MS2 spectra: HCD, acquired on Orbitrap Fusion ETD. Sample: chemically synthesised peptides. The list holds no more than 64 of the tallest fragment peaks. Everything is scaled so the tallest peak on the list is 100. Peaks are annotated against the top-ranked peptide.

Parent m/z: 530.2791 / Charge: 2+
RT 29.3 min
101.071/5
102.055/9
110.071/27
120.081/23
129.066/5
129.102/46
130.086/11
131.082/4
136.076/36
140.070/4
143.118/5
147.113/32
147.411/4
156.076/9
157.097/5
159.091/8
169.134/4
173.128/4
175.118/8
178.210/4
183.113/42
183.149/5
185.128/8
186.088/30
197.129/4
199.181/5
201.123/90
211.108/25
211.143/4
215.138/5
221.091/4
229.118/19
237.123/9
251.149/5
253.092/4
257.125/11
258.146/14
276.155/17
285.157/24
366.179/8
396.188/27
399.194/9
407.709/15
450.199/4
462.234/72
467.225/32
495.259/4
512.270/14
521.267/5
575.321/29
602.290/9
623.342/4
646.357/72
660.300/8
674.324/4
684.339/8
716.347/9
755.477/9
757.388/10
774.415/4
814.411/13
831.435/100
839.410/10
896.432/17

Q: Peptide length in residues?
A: 9 residues long.

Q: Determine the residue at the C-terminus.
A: K = lysine.

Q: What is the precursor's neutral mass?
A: By the relation M = (m/z − 1.00728) × 2, M is 1058.544 Da.

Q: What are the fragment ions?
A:
- imm. Q, 101.071
- a1, 102.055
- y1-18, 129.102
- y1-17, 130.086
- y1, 147.113
- int. VG, 157.097
- imm. W, 159.091
- int. AI, 185.128
- int. GQ, 186.088
- a2, 201.123
- b2-18, 211.108
- b2, 229.118
- int. GQA, 257.125
- a3, 258.146
- y2, 276.155
- int. VGQ, 285.157
- b4-18, 396.188
- y7-17^2, 407.709
- y3, 462.234
- b5-18, 467.225
- precursor-18^2, 521.267
- y4, 575.321
- y5, 646.357
- y6-17, 757.388
- y6, 774.415
- y7-17, 814.411
- y7, 831.435

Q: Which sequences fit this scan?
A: EVGQAIWEK, probability 99%

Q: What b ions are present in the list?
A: b2.

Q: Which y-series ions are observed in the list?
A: y1, y2, y3, y4, y5, y6 and y7.

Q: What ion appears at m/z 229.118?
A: The signal at m/z 229.118 corresponds to b2, namely the first 2 residues (EV), charge 1+.

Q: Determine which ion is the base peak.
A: m/z: 831.435 | Ion: y7 | Description: the last 7 residues (GQAIWEK), charge 1+